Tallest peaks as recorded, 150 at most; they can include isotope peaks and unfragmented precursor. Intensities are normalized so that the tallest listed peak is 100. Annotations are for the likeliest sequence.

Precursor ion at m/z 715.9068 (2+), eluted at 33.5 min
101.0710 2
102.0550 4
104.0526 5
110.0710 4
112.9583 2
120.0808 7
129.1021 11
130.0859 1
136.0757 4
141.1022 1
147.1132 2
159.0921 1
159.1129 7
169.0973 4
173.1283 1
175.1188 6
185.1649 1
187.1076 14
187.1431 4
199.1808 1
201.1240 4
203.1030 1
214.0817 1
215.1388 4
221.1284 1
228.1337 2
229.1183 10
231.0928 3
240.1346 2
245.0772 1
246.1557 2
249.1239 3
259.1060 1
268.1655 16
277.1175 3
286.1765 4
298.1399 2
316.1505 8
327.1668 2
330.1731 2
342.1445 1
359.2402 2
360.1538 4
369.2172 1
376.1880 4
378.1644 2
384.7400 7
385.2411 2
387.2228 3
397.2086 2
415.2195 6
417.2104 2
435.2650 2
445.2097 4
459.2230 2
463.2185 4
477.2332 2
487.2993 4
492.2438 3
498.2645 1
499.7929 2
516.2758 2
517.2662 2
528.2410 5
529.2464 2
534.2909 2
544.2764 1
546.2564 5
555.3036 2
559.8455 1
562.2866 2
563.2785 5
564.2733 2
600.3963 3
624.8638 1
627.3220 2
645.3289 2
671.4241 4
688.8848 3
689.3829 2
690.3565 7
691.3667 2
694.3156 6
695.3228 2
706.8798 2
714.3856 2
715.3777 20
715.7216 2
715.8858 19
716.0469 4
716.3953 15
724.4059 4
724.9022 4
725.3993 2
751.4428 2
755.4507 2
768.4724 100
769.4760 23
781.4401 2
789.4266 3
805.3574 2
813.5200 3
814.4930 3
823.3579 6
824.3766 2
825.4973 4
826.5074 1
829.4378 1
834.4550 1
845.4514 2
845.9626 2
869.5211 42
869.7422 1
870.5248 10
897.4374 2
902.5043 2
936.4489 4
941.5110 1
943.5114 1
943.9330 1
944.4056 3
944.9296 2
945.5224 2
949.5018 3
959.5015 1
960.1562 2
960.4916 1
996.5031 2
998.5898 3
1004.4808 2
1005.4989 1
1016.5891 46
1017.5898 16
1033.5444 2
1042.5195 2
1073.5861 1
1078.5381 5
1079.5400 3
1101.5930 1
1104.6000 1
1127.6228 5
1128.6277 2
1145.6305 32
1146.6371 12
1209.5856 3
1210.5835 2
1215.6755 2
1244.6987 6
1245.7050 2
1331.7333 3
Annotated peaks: y1 (175.1188), y2 (246.1557), y3 (359.2402), y4 (487.2993), y6 (671.4241), y7 (768.4724), y7++ (384.7400), y8 (869.5211), y8++ (435.2650), y9 (1016.5891), y10 (1145.6305), y11 (1244.6987), y12 (1331.7333), b2 (187.1076), b3 (286.1765), b4 (415.2195), b5 (562.2866), y7-NH3 (751.4428), y9-H2O++ (499.7929), y10-H2O (1127.6228), b2-H2O (169.0973), b3-H2O (268.1655), b4-H2O (397.2086), b5-H2O (544.2764), b6-H2O (645.3289), a2 (159.1129), a4 (387.2228), a5 (534.2909), internal-VE-CO (201.1240), internal-FT-CO (221.1284), internal-VE (229.1183), internal-FT (249.1239), internal-EF-H2O (259.1060), internal-EF (277.1175), internal-SVE-H2O (298.1399), internal-SVE (316.1505), internal-EFT-H2O (360.1538), internal-VEF (376.1880), internal-EFT (378.1644), internal-FTPA (417.2104), internal-SVEF (463.2185), internal-VEFT (477.2332), imm. Q (101.0710), imm. E (102.0550), imm. F (120.0808), y7++ M+1 (385.2411), y7 M+1 (769.4760), y8 M+1 (870.5248), y9 M+1 (1017.5898), y10-H2O M+1 (1128.6277), y10 M+1 (1146.6371), y11 M+1 (1245.7050)
Top candidate: VSVEFTPALQIAR (99%)
Mods: none
Calculated monoisotopic mass: 1429.7929 Da
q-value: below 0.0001
Likely interfering peptide: KIQTLSYDEMLEMASNGSK, 3+, precursor 715.68. Ions: y1 (147.1132), y5 (492.2438), y6 (563.2785), y7 (694.3156), y8 (823.3579), y9 (936.4489), b8 (949.5018), b9 (1078.5381), b10 (1209.5856)

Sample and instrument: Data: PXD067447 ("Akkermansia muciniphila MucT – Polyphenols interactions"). The sample under study is from Akkermansia muciniphila ATCC BAA-835. Experimental condition: strain: MucT (ATCC BAA-835); material: cells; medium: basal medium; treatment: vehicle control; time: 12 h. Digestion protease: trypsin. The instrument was Orbitrap Exploris 480, and the fragmentation method was HCD.